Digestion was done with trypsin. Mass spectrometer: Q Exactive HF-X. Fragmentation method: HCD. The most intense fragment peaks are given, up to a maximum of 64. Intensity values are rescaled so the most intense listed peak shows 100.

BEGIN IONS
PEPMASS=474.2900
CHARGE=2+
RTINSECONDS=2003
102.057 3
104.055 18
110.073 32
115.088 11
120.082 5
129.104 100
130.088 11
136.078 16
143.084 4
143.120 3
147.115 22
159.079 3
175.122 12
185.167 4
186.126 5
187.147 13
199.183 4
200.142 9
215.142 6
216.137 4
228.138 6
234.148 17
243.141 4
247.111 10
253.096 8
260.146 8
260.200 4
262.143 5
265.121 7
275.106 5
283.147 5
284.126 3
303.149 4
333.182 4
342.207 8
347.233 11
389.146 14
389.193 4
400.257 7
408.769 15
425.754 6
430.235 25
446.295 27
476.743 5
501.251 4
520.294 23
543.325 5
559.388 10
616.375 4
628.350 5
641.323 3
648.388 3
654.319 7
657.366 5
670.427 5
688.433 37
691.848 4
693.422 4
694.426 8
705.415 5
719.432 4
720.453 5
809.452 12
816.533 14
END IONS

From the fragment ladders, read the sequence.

A precursor at m/z 474.2900 with charge 2+ means a neutral mass of 946.565 Da.

We read the y series from the C-terminus, starting from water plus a proton (19.018):
y1 147.115: +128.097 = K
y2 234.148: +87.033 = S
y3 347.233: +113.085 = L/I
y5 559.388: +212.155 = tentatively L/I + V, order unknown
y6 688.433: +129.045 = E
y7 816.533: +128.100 = K
Mass difference, last y ion to MH+: 131.04 = M

b series from the N-terminal end, starting value H+ (1.007):
b2 260.146: +259.139 = tentatively K + M, order unknown
b3 389.193: +129.047 = E

Partial sequence: MKE[212.155]LSK. L = Leu or Ile.

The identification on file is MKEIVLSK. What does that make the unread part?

IV weighs 212.152, for the gap of 212.155.
Total: 946.552 Da calculated, 946.565 Da from the precursor.

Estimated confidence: confident, 99%
Marked peaks:
immonium E 102.057
immonium M 104.055
y1-H2O 129.104
y1-NH3 130.088
y1 147.115
y4-NH3 2+ 215.142
y2-H2O 216.137
y2 234.148
b2 260.146
int(EIV) 342.207
y3 347.233
b3 389.193
y7-NH3 2+ 400.257
y7 2+ 408.769
y5 559.388
y6-H2O 670.427
y6 688.433
y7 816.533
Probable co-eluting peptide: EYNLPADK (2+), giving y2 262.143, y3 333.182, y4 430.235, y5 543.325, y6 657.366